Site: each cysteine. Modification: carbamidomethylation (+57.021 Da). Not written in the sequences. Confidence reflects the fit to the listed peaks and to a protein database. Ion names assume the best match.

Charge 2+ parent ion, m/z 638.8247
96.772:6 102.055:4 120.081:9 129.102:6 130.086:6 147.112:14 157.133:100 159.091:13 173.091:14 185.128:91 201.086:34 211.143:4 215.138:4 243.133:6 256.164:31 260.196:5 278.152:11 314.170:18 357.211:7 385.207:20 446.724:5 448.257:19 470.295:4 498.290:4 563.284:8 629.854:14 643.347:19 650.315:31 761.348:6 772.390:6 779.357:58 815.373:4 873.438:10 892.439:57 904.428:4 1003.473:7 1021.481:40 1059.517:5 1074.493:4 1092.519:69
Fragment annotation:
  147.112 y1
  278.152 y2
  448.257 y4
  563.284 y5
  650.315 y6
  779.357 y7
  892.439 y8
  446.724 y8^2+
  1021.481 y9
  1092.519 y10
  185.128 b2
  256.164 b3
  385.207 b4
  498.290 b5
  129.102 y1-H2O
  130.086 y1-NH3
  761.348 y7-H2O
  1003.473 y9-H2O
  157.133 a2
  357.211 a4
  470.295 a5
  173.091 int AE-CO
  201.086 int AE
  215.138 int EL-CO
  243.133 int EL
  314.170 int LAE
  102.055 imm E
Rank 1: ALAELESDGLMK - 99%
Calculated mass: 1275.6381 Da
Error: -2.5 ppm
Matched intensity: 87%
Cleavages seen: 9 of 11
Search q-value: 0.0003
Measured neutral mass: 1275.635 Da
Residues the ladder does not order: A1-L2, G9-L10

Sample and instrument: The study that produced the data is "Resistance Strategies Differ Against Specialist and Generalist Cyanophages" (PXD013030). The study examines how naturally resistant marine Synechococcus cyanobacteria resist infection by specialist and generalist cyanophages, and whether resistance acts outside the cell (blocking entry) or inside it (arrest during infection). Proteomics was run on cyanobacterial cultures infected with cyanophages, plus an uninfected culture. Sample conditions: organism: Synechococcus; treatment: cyanophage infection. Digestion protease: trypsin. Fragmentation by HCD; spectra measured on Q Exactive.